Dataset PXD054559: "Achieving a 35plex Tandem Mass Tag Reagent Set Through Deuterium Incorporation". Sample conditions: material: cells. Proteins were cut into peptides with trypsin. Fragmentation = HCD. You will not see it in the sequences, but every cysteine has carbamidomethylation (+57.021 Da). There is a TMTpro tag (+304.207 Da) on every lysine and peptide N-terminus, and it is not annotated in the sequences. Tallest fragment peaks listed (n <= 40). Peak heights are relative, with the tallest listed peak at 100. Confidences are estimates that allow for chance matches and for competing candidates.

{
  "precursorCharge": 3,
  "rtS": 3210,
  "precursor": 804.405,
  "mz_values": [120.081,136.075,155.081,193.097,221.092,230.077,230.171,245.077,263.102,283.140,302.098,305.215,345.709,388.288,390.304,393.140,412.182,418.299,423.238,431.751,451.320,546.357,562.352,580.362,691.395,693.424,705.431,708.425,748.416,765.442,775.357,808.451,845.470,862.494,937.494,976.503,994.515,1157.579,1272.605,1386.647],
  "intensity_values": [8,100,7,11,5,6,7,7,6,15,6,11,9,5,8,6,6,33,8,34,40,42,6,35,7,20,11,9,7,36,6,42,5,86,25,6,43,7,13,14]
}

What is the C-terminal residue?
K, lysine.

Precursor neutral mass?
The neutral mass is 2410.193 Da, from (m/z − 1.00728) × 3.

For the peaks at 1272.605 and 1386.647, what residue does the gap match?
The gap equals 114.042 and corresponds to asparagine (N), which has a residue mass of 114.043.

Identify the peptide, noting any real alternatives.
IQFDEGYDNYPGQEK, 99%

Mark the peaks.
y1: 451.320
y2: 580.362
y3: 708.425
y4: 765.442
y5: 862.494
y5^2+: 431.751
b1: 418.299
b2: 546.357
b3: 693.424
b4: 808.451
b5: 937.494
b6: 994.515
b7: 1157.579
b8: 1272.605
b9: 1386.647
y2-H2O: 562.352
y3-NH3: 691.395
y3-H2O^2+: 345.709
y4-NH3: 748.416
y5-NH3: 845.470
y5-NH3^2+: 423.238
b6-H2O: 976.503
a1: 390.304
internal-PG: 155.081
internal-GY-CO: 193.097
internal-GY: 221.092
internal-DN: 230.077
internal-DE: 245.077
internal-FD: 263.102
internal-PGQ: 283.140
internal-DEG: 302.098
internal-YDN: 393.140
internal-PGQE: 412.182
imm F: 120.081
imm Y: 136.075
whole tag: 305.215

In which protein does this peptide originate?
Small ribosomal subunit protein mS31 (MRPS31, Q92665), residues 226 to 240.